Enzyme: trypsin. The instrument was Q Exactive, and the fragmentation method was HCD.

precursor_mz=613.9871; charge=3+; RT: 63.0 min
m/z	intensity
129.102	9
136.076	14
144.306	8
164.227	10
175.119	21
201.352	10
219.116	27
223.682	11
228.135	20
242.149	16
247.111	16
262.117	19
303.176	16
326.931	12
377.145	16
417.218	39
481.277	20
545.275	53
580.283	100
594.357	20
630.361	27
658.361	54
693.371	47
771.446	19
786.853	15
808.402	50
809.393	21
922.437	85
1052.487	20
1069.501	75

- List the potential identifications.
  1. M[Oxidation]VGIGAIIFNDLYNQR 99%

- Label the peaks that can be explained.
  136.08 = immonium Y, 175.12 = y1, 219.12 = a2, 228.14 = internal-GIG, 242.15 = internal-IGA, 247.11 = b2, 262.12 = internal-FN, 303.18 = y2, 377.15 = internal-FND, 417.22 = b4, 481.28 = b6-CH4SO, 545.28 = b6, 580.28 = y4, 594.36 = b7-CH4SO, 630.36 = a7, 658.36 = b7, 693.37 = y5, 771.45 = b8, 808.40 = y6, 922.44 = y7, 1052.49 = y8-NH3, 1069.50 = y8

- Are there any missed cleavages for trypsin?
  None.

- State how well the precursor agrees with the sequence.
  By calculation the m/z is 613.9856, which means an error of +2.5 ppm.

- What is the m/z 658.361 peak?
  The signal at m/z 658.361 corresponds to b7, namely the first 7 residues (MVGIGAI), charge 1+.